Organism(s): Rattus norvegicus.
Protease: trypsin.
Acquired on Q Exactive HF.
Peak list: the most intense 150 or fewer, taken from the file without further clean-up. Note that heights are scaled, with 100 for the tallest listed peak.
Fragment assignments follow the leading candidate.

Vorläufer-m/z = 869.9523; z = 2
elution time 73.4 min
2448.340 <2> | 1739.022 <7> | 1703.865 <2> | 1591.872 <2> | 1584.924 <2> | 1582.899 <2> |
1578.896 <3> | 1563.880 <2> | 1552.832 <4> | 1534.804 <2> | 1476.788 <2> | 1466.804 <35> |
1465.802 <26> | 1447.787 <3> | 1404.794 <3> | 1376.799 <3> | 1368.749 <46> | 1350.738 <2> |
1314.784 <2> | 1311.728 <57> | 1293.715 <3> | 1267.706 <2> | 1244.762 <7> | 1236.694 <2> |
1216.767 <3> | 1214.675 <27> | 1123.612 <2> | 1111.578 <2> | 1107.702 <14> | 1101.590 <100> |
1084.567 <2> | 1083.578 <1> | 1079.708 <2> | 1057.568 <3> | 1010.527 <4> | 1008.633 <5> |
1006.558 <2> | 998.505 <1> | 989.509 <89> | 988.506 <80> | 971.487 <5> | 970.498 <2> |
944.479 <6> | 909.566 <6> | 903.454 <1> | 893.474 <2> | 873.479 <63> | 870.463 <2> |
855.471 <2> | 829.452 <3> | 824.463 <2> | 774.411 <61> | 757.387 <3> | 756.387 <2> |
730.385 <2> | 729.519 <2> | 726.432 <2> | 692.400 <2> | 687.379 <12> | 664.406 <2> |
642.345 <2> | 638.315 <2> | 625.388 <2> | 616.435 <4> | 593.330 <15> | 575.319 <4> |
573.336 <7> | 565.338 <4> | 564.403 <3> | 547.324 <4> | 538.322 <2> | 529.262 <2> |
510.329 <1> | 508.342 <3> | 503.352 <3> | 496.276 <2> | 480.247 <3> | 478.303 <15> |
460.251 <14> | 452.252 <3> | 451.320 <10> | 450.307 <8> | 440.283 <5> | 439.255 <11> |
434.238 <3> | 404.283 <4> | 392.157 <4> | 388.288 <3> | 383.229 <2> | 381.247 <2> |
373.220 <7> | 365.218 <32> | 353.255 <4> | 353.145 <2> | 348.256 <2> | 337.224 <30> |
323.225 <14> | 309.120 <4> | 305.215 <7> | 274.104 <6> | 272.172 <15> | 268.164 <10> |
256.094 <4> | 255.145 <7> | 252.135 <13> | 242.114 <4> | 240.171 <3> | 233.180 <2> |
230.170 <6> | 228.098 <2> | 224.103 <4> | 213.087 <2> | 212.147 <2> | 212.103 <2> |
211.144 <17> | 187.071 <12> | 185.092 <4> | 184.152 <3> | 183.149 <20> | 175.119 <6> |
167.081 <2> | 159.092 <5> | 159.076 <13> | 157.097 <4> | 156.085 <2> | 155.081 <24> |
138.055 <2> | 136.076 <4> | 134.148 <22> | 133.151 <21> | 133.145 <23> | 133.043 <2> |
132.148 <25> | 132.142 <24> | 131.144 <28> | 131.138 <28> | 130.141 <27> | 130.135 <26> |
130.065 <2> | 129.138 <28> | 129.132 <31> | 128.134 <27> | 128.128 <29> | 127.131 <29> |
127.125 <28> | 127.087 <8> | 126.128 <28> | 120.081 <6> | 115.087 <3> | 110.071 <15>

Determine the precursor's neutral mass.
1737.890 Da, i.e. (m/z − 1.00728) × 2.

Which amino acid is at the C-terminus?
R, that is, arginine.

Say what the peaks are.
175.119 y1 +R, 272.172 y2 +P, 373.220 y3 +T, 460.251 y4 +S, 573.336 y5 +I, 687.379 y6 +N, 774.411 y7 +S, 873.479 y8 +V, 988.506 y9 +D, 1101.590 y10 +I, 1214.675 y11 +L, 1311.728 y12 +P, 1368.749 y13 +G, 1465.802 y14 +P, 1552.832 y15 +S, 187.071 b2 +DA, 274.104 b3 +S, 638.315 b7, 255.145 y2-NH3, 757.387 y7-NH3, 855.471 y8-H2O, 970.498 y9-H2O, 971.487 y9-NH3, 1083.578 y10-H2O, 1084.567 y10-NH3, 1293.715 y12-H2O, 1350.738 y13-H2O, 1447.787 y14-H2O, 256.094 b3-H2O, 353.145 b4-H2O, 159.076 a2, 127.087 internal PG-CO, 155.081 internal PG, 157.097 internal SP-CO, 167.081 internal SP-H2O, 183.149 internal PL-CO, 185.092 internal SP, 211.144 internal PL, 224.103 internal SPG-H2O, 242.114 internal SPG, 252.135 internal PGP, 268.164 internal GPL, 365.218 internal PGPL, 381.247 internal GPLI, 439.255 internal PLID, 478.303 internal PGPLI, 538.322 internal PLIDV, 593.330 internal PGPLID, 126.128 reporter ion, 127.125 reporter ion, 127.131 reporter ion, 128.128 reporter ion, 128.134 reporter ion, 129.132 reporter ion, 129.138 reporter ion, 130.135 reporter ion, 130.141 reporter ion, 131.138 reporter ion, 131.144 reporter ion, 132.142 reporter ion, 132.148 reporter ion, 133.145 reporter ion, 133.151 reporter ion, 134.148 reporter ion, 156.085 internal PG iso1, 184.152 internal PL-CO iso1, 212.147 internal PL iso1, 989.509 y9 iso1, 1466.804 y14 iso1

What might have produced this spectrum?
- DASPGPLIDVSNISTPR (99%)